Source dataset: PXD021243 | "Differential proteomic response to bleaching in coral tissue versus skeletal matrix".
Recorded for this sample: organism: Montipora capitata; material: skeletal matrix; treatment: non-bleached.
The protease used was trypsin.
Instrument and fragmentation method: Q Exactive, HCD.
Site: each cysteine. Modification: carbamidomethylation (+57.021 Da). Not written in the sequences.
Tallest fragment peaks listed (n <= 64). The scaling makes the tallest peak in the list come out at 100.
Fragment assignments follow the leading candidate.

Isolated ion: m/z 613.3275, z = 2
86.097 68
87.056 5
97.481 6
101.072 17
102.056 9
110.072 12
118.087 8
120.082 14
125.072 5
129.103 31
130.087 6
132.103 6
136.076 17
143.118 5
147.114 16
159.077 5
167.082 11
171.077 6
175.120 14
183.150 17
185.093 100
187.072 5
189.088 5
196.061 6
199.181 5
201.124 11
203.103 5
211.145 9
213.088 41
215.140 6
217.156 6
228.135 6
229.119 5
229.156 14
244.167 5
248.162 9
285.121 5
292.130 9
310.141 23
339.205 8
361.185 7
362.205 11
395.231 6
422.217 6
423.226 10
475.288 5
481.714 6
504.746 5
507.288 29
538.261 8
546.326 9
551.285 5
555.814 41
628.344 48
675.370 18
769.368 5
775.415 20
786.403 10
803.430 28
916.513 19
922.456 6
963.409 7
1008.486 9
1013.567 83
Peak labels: 147.114 (y1 +K), 248.162 (y2 +T), 362.205 (y3 +N), 475.288 (y4 +L), 546.326 (y5 +A), 675.370 (y6 +E), 339.205 (b3 +QIP), 551.285 (b5 +DP), 129.103 (y1-18), 130.087 (y1-17), 101.072 (a1), 86.097 (imm(L/I)), 87.056 (imm(N)), 102.056 (imm(E))
Likeliest peptide: QIPDPEALNTK - high
Formula: C53H88N14O19 | Calculated monoisotopic mass: 1224.6350 Da | Precursor error: +4.4 ppm | Intensity explained: 23% | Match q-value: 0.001 | Observed mass: 1224.640 Da | Order taken from the database: Q1-P3, D4-P5